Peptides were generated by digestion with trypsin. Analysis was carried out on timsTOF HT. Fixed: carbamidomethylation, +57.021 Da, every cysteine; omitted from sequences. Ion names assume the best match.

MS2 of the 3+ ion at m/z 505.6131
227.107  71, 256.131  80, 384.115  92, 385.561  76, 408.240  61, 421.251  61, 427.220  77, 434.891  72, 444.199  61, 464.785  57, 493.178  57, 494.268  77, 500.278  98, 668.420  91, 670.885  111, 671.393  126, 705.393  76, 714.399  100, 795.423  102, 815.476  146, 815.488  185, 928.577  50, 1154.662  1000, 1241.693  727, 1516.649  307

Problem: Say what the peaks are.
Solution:
256.131 b3-H2O
408.240 y7 2+
427.220 internal SPEL
464.785 y8 2+
668.420 y6
670.885 y12 2+
671.393 y12 2+ 13C
705.393 y13-H2O 2+
714.399 y13 2+
815.476 y7
928.577 y8
1154.662 y10
1241.693 y11

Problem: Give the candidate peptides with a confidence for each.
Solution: SSVSPELFGHILTK
Confidence: 99%

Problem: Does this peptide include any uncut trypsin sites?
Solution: Count: 0.

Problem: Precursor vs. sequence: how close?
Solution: Against the calculated m/z of 505.6120, the error is +2.3 ppm.